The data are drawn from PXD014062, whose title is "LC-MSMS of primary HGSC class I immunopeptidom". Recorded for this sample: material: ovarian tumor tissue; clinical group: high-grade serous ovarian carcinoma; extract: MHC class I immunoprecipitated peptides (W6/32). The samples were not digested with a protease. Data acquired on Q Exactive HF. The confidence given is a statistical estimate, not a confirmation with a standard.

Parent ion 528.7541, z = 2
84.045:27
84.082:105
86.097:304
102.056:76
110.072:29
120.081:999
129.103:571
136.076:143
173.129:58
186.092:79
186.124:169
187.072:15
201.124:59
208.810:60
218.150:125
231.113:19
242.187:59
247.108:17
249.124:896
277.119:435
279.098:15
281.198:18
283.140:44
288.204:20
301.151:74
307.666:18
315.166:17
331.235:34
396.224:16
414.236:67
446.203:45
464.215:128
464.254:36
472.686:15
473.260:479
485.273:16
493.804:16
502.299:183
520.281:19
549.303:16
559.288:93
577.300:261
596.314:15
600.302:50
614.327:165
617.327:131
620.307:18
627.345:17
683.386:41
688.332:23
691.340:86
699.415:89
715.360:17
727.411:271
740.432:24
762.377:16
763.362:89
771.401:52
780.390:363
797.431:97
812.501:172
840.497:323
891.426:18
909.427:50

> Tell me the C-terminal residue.
Alanine, i.e. A.

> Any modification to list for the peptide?
No modifications to list.

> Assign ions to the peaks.
y5 502.299; y6 +D 617.327; y7 +Y 780.390; y8 +E 909.427; b2 +FE 277.119; y2-NH3 187.072; y5-NH3 485.273; y6-NH3 600.302; y7-H2O 762.377; y7-NH3 763.362; y8-H2O 891.426; a2 249.124; internal-GK 186.124; internal-KI 242.187; internal-YD 279.098; internal-DGK 301.151; internal-DGKI 414.236; internal-YDGK 464.215; immonium E-H2O 84.045; immonium K-NH3 84.082; immonium L/I 86.097; immonium E 102.056; immonium F 120.081; immonium Y 136.076

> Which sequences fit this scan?
FEYDGKINA
Estimated probability: 0.99
Other contenders: none close

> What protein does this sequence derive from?
Neurolysin, mitochondrial (NLN, Q9BYT8), residues 350 to 358.